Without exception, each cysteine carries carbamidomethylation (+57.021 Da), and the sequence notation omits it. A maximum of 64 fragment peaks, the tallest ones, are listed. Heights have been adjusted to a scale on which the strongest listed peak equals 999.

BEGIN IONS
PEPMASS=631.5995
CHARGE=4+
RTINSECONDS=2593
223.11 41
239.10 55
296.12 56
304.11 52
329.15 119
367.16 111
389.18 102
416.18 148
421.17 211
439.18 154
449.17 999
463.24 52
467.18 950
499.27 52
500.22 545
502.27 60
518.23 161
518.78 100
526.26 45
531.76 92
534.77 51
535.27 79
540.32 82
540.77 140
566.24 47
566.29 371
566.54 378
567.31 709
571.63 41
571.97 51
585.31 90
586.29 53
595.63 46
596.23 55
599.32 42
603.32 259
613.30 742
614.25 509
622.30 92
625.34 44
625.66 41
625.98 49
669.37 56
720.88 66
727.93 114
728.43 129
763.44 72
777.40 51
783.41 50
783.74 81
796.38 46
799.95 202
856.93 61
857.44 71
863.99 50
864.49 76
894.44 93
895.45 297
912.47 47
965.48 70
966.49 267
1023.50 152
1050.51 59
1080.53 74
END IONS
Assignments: 727.93 (y12²⁺) | 799.95 (y14²⁺ +GS) | 863.99 (y15²⁺ +Q) | 540.32 (b5) | 669.37 (b6 +E) | 463.24 (b8²⁺ +QQ) | 535.27 (b10²⁺ +GS) | 965.48 (b9-NH3) | 526.26 (b10-H2O²⁺) | 728.43 (y12²⁺+i) | 864.49 (y15²⁺+i)
Assignment: NRGLVEQQGSPTEIIKRPRTPF (weak, 60%)
Precursor neutral mass: 2522.369 Da

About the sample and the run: The sample was prepared from Chlamydomonas reinhardtii. Recorded for this sample: run type: fraction series; strain: UTEX 90; material: whole-cell native extract; treatment: DSSO crosslinking (0.5 mM, 1 hour); extract: size exclusion chromatography fraction of native extract; fraction: SEC fraction 6. Protease for the digest: chymotrypsin. The instrument was Orbitrap Fusion Lumos, and the fragmentation method was CID.